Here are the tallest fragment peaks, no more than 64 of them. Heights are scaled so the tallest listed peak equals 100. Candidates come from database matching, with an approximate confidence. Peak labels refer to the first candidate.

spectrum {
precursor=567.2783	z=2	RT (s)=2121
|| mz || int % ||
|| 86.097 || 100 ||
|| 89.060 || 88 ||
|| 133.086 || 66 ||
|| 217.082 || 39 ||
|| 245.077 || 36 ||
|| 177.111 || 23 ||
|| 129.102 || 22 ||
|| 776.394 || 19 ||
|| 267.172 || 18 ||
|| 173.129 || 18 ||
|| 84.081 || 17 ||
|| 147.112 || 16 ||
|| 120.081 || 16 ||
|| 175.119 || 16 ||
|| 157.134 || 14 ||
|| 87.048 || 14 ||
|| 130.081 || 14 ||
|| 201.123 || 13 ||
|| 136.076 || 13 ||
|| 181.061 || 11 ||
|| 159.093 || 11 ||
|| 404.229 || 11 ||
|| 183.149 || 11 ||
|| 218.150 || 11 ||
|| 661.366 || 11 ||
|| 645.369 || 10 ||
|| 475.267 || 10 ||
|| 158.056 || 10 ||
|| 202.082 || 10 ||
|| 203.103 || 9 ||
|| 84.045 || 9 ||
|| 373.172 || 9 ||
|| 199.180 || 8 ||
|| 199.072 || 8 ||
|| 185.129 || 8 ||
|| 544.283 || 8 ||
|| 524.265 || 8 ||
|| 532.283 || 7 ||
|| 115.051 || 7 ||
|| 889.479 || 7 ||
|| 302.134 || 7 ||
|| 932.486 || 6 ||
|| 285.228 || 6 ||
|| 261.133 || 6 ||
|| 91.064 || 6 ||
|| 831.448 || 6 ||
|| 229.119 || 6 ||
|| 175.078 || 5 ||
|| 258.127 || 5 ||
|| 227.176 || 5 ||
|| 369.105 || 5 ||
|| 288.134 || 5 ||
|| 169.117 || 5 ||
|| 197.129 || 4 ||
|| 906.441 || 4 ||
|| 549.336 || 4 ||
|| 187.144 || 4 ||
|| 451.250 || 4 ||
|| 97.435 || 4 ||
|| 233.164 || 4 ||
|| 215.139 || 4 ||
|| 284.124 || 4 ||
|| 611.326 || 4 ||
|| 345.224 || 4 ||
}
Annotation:
m/z 147.112: y1 +K
m/z 218.150: y2 +A
m/z 404.229: y3 +W
m/z 475.267: y4 +A
m/z 661.366: y6 +SV
m/z 776.394: y7 +D
m/z 889.479: y8 +I
m/z 245.077: b2 +DE
m/z 129.102: y1-H2O
m/z 201.123: y2-NH3
m/z 217.082: a2
m/z 284.124: int. DSV-H2O
m/z 302.134: int. DSV
m/z 373.172: int. DSVA
m/z 84.045: imm(E-H2O)
m/z 84.081: imm(K-NH3)
m/z 86.097: imm(L/I)
m/z 159.093: imm(W)
Interpretation: DEIDSVAWAK - confident
Mods: none; Chemical formula: C50H76N12O18; Precursor mass error: +1.8 ppm; Intensity explained: 40%; Bonds covered: 7 of 9; Neutral mass: 1132.542 Da; Order taken from the database: D1-E2, S5-V6

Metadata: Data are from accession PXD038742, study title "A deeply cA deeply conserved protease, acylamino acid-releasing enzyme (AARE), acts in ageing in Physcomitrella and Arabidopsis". Sample conditions: organism: Physcomitrella patens. Digest: trypsin. The spectra were recorded on Q Exactive.